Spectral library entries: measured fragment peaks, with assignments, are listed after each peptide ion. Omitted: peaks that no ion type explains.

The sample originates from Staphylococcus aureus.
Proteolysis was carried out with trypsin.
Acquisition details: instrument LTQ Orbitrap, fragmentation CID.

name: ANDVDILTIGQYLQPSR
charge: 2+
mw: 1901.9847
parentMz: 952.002
Mz: [1544.797, 1527.783, 1526.784, 1503.816, 1416.737, 1399.699, 1303.651, 1275.706, 1162.621, 1140.588, 1061.574, 948.488, 942.995, 937.499, 931.464, 891.468, 842.425, 825.406, 824.415, 763.410, 741.377, 724.352, 628.295, 600.347, 487.263, 359.204]
ab: [100, 15, 14, 6, 44, 19, 12, 19, 34, 9, 19, 5, 6, 42, 11, 15, 6, 5, 12, 19, 9, 7, 5, 11, 34, 43]
label: ["b14", "b14-H2O isotope", "b14-H2O", "y13", "b13", "b13-NH3", "b12", "y11", "y10", "b11", "y9", "y8", "parent-H2O 2+", "b9-H2O", "y8-NH3", "y7", "b8", "b8-NH3", "b8-H2O", "y6", "b7", "b7-NH3", "b6", "y5", "y4", "y3"]
Probability correct: 0.99